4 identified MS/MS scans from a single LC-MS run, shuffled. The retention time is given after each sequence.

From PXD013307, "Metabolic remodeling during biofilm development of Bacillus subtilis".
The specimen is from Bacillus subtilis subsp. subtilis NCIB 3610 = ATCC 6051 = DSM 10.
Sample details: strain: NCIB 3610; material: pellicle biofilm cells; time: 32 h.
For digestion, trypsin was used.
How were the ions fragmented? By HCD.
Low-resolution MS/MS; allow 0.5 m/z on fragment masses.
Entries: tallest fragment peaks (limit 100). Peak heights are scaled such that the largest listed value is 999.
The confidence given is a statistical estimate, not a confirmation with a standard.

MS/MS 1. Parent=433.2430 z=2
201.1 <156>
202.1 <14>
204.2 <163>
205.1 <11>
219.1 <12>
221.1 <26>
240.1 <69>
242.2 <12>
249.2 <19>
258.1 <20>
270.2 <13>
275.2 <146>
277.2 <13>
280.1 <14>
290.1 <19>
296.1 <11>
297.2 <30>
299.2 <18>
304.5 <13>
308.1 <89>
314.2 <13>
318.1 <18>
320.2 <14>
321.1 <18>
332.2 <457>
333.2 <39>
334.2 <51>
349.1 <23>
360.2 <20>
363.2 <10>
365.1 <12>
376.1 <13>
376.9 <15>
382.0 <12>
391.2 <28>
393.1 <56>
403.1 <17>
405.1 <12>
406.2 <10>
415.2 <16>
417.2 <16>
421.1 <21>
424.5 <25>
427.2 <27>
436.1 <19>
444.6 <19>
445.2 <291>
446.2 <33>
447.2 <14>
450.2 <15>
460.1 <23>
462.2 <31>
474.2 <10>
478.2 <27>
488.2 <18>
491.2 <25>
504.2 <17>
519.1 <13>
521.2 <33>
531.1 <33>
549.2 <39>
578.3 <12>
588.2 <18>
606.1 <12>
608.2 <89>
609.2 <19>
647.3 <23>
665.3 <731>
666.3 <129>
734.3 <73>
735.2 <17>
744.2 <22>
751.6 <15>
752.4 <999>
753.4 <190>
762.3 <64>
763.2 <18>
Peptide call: LSGYLGAGK (very high, 99%)
Labelled peaks: 204.2: y2+, 275.2: y3+, 332.2: y4+, 445.2: y5+, 608.2: y6+, 665.3: y7+, 752.4: y8+, 201.1: b2+, 421.1: b4+, 427.2: y5-H2O+, 734.3: y8-H2O+, 240.1: b3-H2O+, 446.2: y5+ M+1, 609.2: y6+ M+1, 666.3: y7+ M+1, 735.2: y8-H2O+ M+1, 753.4: y8+ M+1
Recorded at 44.6 min

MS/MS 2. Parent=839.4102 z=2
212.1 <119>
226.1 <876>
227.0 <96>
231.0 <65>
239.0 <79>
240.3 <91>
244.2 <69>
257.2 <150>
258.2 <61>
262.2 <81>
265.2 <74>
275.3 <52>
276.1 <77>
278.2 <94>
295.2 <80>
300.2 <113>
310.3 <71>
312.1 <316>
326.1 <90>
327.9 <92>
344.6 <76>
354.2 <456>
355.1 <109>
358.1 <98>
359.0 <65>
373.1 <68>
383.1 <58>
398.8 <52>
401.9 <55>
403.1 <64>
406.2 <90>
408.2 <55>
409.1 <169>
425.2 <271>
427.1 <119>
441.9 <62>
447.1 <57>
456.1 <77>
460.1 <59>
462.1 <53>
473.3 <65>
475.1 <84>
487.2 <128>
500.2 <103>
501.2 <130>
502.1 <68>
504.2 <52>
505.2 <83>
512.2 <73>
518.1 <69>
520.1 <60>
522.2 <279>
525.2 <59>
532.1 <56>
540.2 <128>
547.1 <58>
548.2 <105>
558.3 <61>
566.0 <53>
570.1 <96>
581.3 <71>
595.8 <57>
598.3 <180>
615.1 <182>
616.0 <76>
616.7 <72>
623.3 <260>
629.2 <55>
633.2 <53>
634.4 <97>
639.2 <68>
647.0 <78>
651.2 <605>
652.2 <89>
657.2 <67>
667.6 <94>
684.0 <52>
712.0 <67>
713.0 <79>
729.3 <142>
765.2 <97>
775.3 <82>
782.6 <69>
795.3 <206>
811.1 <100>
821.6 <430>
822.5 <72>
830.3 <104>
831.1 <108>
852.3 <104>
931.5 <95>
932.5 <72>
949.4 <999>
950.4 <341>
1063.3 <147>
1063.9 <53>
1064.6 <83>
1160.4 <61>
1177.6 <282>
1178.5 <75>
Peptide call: PQQFNNPSNPEIHR (very high, 99%)
Labelled peaks: 312.1: y2+, 425.2: y3+, 651.2: y5+, 852.3: y7+, 949.4: y8+, 1177.6: y10+, 226.1: b2+, 354.2: b3+, 501.2: b4+, 615.1: b5+, 729.3: b6+, 408.2: y3-NH3+, 931.5: y8-H2O+, 1160.4: y10-NH3+, 598.3: b5-NH3+, 326.1: a3+, 473.3: a4+, 830.3: parent-H2O++, 355.1: b3+ M+1, 616.0: b5+ M+1, 652.2: y5+ M+1, 950.4: y8+ M+1, 1178.5: y10+ M+1
Recorded at 33.9 min

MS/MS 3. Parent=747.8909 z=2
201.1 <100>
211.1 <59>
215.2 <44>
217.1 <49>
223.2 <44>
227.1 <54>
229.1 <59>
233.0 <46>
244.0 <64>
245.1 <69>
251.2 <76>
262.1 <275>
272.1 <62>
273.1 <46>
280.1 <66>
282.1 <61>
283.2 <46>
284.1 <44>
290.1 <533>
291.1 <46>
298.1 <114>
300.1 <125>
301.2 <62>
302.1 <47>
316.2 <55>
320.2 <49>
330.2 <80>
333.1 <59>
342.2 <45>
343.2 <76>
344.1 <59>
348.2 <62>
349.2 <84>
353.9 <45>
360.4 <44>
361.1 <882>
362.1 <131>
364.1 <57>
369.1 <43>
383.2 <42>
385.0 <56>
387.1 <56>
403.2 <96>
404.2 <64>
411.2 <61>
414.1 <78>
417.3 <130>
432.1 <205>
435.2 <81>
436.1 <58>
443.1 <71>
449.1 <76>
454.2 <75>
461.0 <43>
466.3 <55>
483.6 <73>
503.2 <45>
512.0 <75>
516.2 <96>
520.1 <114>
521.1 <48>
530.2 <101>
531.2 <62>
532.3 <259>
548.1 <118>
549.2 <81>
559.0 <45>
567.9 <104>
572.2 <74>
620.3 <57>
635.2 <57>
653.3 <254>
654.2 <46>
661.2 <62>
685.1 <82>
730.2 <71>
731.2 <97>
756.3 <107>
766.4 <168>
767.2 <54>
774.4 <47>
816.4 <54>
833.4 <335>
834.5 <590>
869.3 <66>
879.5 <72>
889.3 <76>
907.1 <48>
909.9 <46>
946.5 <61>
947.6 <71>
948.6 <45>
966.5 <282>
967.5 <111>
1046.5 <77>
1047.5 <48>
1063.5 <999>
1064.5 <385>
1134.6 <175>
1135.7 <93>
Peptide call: C[+57.0215]EAAPSIIHLLDR (very high, 99%)
Labelled peaks: 290.1: y2+, 403.2: y3+, 516.2: y4+, 653.3: y5+, 766.4: y6+, 879.5: y7+, 966.5: y8+, 1063.5: y9+, 532.3: y9++, 1134.6: y10+, 567.9: y10++, 361.1: b3+, 432.1: b4+, 414.1: b4-H2O+, 262.1: a2+, 333.1: a3+, 362.1: b3+ M+1, 654.2: y5+ M+1, 967.5: y8+ M+1, 1064.5: y9+ M+1, 1135.7: y10+ M+1
Recorded at 49.8 min

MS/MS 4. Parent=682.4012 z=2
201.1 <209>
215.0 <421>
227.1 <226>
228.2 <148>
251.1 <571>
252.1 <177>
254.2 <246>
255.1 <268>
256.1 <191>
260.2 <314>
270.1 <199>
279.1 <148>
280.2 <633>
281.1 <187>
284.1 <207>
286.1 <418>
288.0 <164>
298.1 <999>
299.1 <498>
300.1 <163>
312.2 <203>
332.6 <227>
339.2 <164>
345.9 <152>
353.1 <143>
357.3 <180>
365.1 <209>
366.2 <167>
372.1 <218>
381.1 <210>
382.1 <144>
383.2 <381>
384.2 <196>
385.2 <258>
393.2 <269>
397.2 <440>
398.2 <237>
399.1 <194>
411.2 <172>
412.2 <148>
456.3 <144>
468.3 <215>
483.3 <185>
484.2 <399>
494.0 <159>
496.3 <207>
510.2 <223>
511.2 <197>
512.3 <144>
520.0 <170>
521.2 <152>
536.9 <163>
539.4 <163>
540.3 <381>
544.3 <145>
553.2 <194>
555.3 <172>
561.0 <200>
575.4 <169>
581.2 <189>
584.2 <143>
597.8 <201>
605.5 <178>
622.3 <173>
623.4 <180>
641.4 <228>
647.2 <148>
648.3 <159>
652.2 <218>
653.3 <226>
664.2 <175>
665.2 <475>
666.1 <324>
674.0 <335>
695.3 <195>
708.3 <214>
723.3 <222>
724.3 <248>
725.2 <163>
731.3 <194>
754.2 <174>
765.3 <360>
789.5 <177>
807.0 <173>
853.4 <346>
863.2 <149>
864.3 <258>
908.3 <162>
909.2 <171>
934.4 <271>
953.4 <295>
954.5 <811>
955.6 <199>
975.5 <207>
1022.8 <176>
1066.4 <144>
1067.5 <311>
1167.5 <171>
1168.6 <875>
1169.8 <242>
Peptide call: PVTITEAAALHIK (very high, 99%)
Labelled peaks: 260.2: y2+, 397.2: y3+, 510.2: y4+, 581.2: y5+, 652.2: y6+, 723.3: y7+, 953.4: y9+, 1066.4: y10+, 1167.5: y11+, 298.1: b3+, 411.2: b4+, 641.4: b6+, 280.2: b3-H2O+, 393.2: b4-H2O+, 623.4: b6-H2O+, 765.3: b8-H2O+, 270.1: a3+, 383.2: a4+
Recorded at 42.0 min